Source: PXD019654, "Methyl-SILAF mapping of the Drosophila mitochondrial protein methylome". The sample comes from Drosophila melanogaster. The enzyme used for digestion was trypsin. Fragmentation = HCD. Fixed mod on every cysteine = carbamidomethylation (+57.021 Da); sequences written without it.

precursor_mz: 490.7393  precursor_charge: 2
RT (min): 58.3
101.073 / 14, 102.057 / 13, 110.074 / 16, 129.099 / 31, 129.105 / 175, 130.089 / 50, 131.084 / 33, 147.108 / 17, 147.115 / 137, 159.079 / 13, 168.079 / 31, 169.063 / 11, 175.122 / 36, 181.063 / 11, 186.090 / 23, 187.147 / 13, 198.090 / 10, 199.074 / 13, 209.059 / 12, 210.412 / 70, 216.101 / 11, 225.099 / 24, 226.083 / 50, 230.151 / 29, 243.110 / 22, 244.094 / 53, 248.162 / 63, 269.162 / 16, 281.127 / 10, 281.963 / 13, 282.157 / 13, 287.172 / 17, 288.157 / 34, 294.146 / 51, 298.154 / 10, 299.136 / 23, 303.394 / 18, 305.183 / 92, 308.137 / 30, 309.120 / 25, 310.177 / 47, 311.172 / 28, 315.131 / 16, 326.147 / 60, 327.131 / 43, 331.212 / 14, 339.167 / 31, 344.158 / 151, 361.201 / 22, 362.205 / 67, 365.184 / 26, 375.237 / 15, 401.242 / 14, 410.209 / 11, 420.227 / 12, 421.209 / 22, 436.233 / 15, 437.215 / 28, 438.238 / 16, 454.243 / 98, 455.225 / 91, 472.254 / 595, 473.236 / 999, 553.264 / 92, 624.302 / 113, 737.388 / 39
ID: ENLADQYK (0.99)
Intensity explained: 21%
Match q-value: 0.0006
Species: Drosophila melanogaster
Precursor neutral mass: 979.464 Da
Specificity: one end was not made by the enzyme
Stretches of unproven order: E1-N2
Assignments: 147.12 y1 +K, 310.18 y2 +Y, 438.24 y3 +Q, 553.26 y4 +D, 624.30 y5 +A, 737.39 y6 +L, 244.09 b2 +EN, 129.11 y1-H2O, 130.09 y1-NH3, 420.23 y3-H2O, 421.21 y3-NH3, 226.08 b2-H2O, 339.17 b3-H2O, 410.21 b4-H2O, 216.10 a2